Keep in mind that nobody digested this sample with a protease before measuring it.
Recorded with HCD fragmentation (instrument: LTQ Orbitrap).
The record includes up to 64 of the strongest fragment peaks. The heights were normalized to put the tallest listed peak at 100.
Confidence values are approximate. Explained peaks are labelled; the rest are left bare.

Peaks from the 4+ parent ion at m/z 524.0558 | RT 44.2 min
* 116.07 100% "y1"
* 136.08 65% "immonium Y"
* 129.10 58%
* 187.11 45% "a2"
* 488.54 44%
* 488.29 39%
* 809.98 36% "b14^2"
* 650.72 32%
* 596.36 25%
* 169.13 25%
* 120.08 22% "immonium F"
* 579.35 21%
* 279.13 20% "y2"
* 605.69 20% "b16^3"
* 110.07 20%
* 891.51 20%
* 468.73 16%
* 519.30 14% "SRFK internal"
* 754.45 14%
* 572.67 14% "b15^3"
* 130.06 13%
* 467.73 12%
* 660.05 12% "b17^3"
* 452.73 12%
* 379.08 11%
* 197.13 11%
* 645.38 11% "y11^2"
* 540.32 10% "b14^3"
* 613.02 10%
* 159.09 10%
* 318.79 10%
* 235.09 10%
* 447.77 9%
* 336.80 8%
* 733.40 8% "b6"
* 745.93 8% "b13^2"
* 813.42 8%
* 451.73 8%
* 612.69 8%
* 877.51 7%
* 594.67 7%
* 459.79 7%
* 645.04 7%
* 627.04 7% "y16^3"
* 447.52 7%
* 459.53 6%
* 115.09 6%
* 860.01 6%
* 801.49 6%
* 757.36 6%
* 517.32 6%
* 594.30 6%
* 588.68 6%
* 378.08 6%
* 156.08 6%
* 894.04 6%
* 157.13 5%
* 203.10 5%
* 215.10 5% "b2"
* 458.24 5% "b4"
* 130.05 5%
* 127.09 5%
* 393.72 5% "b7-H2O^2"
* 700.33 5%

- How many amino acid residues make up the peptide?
  The peptide has 18 residues.

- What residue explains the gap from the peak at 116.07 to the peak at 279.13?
  The residue matching the gap of 163.06 is tyrosine (Y), residue mass 163.06.

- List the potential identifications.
  DVSRFKAIKARFAKPVYP, 99%

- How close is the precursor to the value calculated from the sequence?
  The error is -0.2 ppm, given a calculated m/z of 524.0559.

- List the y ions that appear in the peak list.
  y1, y2, y11 and y16.

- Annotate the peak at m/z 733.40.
  You are looking at b6 at m/z 733.40, which corresponds to the first 6 residues (DVSRFK), charge 1+.